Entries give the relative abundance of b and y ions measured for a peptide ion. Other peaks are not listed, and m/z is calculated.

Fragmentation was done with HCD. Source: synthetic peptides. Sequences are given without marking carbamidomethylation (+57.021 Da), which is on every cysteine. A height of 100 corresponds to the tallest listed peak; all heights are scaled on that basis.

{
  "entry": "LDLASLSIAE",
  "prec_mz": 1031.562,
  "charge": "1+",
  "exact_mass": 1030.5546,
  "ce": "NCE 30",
  "mass_to_charge": [219.098, 229.118, 342.202, 413.239, 500.271, 613.356, 700.388],
  "i": [20, 41, 100, 52, 82, 36, 30],
  "ann": ["y2", "b2", "b3", "b4", "b5", "b6", "b7"]
}

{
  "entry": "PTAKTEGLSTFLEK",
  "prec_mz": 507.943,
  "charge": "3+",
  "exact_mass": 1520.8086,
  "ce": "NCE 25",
  "mass_to_charge": [147.113, 199.108, 276.155, 314.669, 343.179, 362.697, 389.239, 398.240, 399.721, 419.239, 443.237, 493.761, 536.308, 567.295, 626.843, 628.330, 637.356, 662.361, 685.352, 688.359, 712.885, 724.388, 798.436, 837.472, 894.493, 1023.536, 1124.583, 1133.584],
  "i": [17, 14, 11, 11, 2, 8, 9, 5, 19, 2, 9, 5, 19, 6, 13, 6, 25, 50, 9, 11, 100, 71, 11, 5, 23, 5, 12, 2],
  "ann": ["y1", "b2", "y2", "b6²⁺", "b7²⁺", "y6²⁺", "y3", "b4", "b8²⁺", "y7²⁺", "b9²⁺", "b10²⁺", "y4", "b11²⁺", "y11²⁺", "b6", "y5", "y12²⁺", "b7", "b13²⁺", "y13²⁺", "y6", "b8", "y7", "y8", "y9", "y10", "b11"]
}

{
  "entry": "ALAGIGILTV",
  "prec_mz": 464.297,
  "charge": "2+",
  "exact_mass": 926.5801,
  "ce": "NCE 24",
  "mass_to_charge": [118.086, 185.128, 219.134, 256.166, 313.187, 332.218, 426.271, 483.293, 502.324, 596.377, 672.429, 709.461, 743.466, 810.508],
  "i": [41, 55, 100, 12, 22, 13, 19, 23, 6, 64, 7, 38, 14, 21],
  "ann": ["y1", "b2", "y2", "b3", "b4", "y3", "b5", "b6", "y5", "b7", "y7", "b8", "y8", "b9"]
}

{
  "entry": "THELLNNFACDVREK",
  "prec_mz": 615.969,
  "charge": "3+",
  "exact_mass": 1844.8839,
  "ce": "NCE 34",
  "mass_to_charge": [147.113, 239.114, 266.166, 276.155, 323.680, 354.687, 368.156, 403.695, 411.709, 432.257, 439.213, 481.241, 485.243, 512.748, 531.325, 569.769, 594.325, 626.791, 646.352, 683.333, 708.367, 739.875, 804.396, 806.383, 822.410, 877.420, 969.479, 1024.488, 1040.516, 1138.531, 1252.574],
  "i": [15, 65, 5, 1, 1, 2, 45, 20, 11, 12, 10, 43, 4, 9, 70, 2, 31, 6, 30, 7, 37, 9, 17, 98, 59, 100, 6, 22, 2, 9, 7],
  "ann": ["y1", "b2", "y4²⁺", "y2", "y5²⁺", "b6²⁺", "b3", "y6²⁺", "b7²⁺", "y3", "y7²⁺", "b4", "b8²⁺", "y8²⁺", "y4", "y9²⁺", "b5", "y10²⁺", "y5", "y11²⁺", "b6", "y12²⁺", "y13²⁺", "y6", "b7", "y7", "b8", "y8", "b9", "y9", "y10"]
}

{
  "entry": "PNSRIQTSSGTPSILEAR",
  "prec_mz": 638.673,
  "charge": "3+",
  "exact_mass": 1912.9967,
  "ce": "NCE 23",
  "mass_to_charge": [175.119, 212.103, 246.156, 348.693, 375.199, 393.229, 399.217, 442.733, 443.753, 455.236, 486.249, 488.283, 514.760, 565.283, 568.320, 601.367, 609.820, 613.810, 657.326, 688.399, 696.379, 713.868, 785.452, 797.426, 834.931, 851.958, 884.458, 886.499, 908.979, 943.521, 971.490, 1028.512, 1030.553, 1117.585, 1129.560, 1218.632],
  "i": [3, 4, 8, 4, 4, 91, 8, 11, 8, 1, 11, 12, 12, 66, 1, 8, 1, 3, 4, 12, 5, 4, 100, 3, 5, 8, 4, 7, 9, 9, 4, 5, 9, 3, 26, 3],
  "ann": ["y1", "b2", "y2", "b6²⁺", "y3", "y7²⁺", "b7²⁺", "b8²⁺", "y8²⁺", "b4", "b9²⁺", "y4", "b10²⁺", "b11²⁺", "b5", "y5", "y12²⁺", "b12²⁺", "b13²⁺", "y6", "b6", "b14²⁺", "y7", "b7", "b16²⁺", "y16²⁺", "b8", "y8", "y17²⁺", "y9", "b9", "b10", "y10", "y11", "b11", "y12"]
}

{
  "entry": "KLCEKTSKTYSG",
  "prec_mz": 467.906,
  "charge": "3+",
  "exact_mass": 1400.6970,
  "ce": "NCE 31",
  "mass_to_charge": [163.071, 242.186, 326.135, 380.705, 402.217, 436.230, 488.268, 531.260, 538.792, 555.277, 580.766, 620.324, 637.308, 642.309, 659.354, 663.840, 743.357, 847.434, 871.452, 1000.495],
  "i": [100, 10, 8, 12, 13, 6, 12, 27, 19, 23, 44, 13, 67, 71, 23, 6, 42, 13, 12, 8],
  "ann": ["y2", "b2", "y3", "b6²⁺", "b3", "y8²⁺", "b8²⁺", "b4", "b9²⁺", "y5", "y10²⁺", "b10²⁺", "y11²⁺", "y6", "b5", "b11²⁺", "y7", "b7", "y8", "y9"]
}

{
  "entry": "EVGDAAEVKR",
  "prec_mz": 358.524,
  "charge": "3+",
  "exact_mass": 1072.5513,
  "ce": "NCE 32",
  "mass_to_charge": [175.119, 201.645, 229.118, 266.166, 301.685, 303.214, 337.203, 394.717, 402.282, 423.227, 531.325, 602.362, 673.399, 788.426, 845.448],
  "i": [52, 4, 2, 5, 39, 26, 40, 14, 66, 21, 100, 88, 40, 3, 5],
  "ann": ["y1", "y3²⁺", "b2", "y4²⁺", "y5²⁺", "y2", "y6²⁺", "y7²⁺", "y3", "y8²⁺", "y4", "y5", "y6", "y7", "y8"]
}

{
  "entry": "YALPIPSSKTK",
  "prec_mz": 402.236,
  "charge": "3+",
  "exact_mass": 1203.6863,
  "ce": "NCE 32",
  "mass_to_charge": [147.113, 235.108, 248.160, 324.190, 348.192, 376.255, 429.258, 445.245, 463.287, 550.320, 558.329, 647.372, 760.456, 857.509],
  "i": [2, 47, 7, 29, 17, 5, 3, 14, 11, 26, 1, 100, 4, 5],
  "ann": ["y1", "b2", "y2", "y6²⁺", "b3", "y3", "y8²⁺", "b4", "y4", "y5", "b5", "y6", "y7", "y8"]
}

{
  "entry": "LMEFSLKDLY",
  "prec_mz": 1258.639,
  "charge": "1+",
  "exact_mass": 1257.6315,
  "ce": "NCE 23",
  "mass_to_charge": [374.174, 521.243, 538.287, 608.275, 651.371, 721.359, 738.403, 849.454, 885.472, 964.481, 1014.514, 1077.565],
  "i": [2, 2, 17, 5, 6, 13, 7, 16, 8, 38, 4, 100],
  "ann": ["b3", "b4", "y4", "b5", "y5", "b6", "y6", "b7", "y7", "b8", "y8", "b9"]
}

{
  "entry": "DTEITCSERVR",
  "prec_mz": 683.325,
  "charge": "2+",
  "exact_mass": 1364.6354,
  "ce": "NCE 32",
  "mass_to_charge": [175.119, 217.082, 274.187, 346.124, 403.701, 430.288, 454.224, 459.209, 510.766, 560.256, 575.288, 625.812, 646.363, 806.394, 807.319, 907.441, 1092.463, 1191.531],
  "i": [22, 11, 7, 20, 2, 9, 5, 5, 23, 3, 8, 100, 1, 6, 2, 12, 5, 7],
  "ann": ["y1", "b2", "y2", "b3", "y6²⁺", "y3", "y7²⁺", "b4", "y8²⁺", "b5", "y9²⁺", "y10²⁺", "y5", "y6", "b7", "y7", "b9", "b10"]
}

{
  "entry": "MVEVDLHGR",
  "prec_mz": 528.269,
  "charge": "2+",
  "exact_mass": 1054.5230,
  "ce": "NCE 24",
  "mass_to_charge": [175.119, 231.116, 232.140, 348.693, 360.159, 369.199, 413.214, 459.227, 462.749, 482.283, 574.254, 597.310, 696.379, 824.397, 825.421, 924.490],
  "i": [12, 49, 8, 4, 25, 10, 33, 7, 26, 14, 4, 32, 40, 4, 100, 14],
  "ann": ["y1", "b2", "y2", "y6²⁺", "b3", "y3", "y7²⁺", "b4", "y8²⁺", "y4", "b5", "y5", "y6", "b7", "y7", "y8"]
}

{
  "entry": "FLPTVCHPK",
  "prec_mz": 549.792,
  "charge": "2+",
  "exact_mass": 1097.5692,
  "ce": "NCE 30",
  "mass_to_charge": [147.113, 244.166, 261.160, 381.224, 419.716, 476.258, 541.255, 640.324, 741.371, 838.424],
  "i": [14, 12, 11, 4, 100, 2, 14, 13, 20, 57],
  "ann": ["y1", "y2", "b2", "y3", "y7²⁺", "y8²⁺", "y4", "y5", "y6", "y7"]
}

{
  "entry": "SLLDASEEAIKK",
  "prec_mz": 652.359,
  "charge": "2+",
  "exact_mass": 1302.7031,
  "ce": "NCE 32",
  "mass_to_charge": [147.113, 201.123, 275.208, 314.207, 388.292, 429.234, 438.245, 459.329, 495.759, 500.271, 552.301, 588.372, 608.843, 717.414, 804.446, 845.389, 875.483, 916.426, 990.510, 1103.594],
  "i": [10, 100, 20, 10, 7, 11, 10, 10, 10, 4, 40, 8, 5, 8, 37, 1, 45, 2, 85, 60],
  "ann": ["y1", "b2", "y2", "b3", "y3", "b4", "y8²⁺", "y4", "y9²⁺", "b5", "y10²⁺", "y5", "y11²⁺", "y6", "y7", "b8", "y8", "b9", "y9", "y10"]
}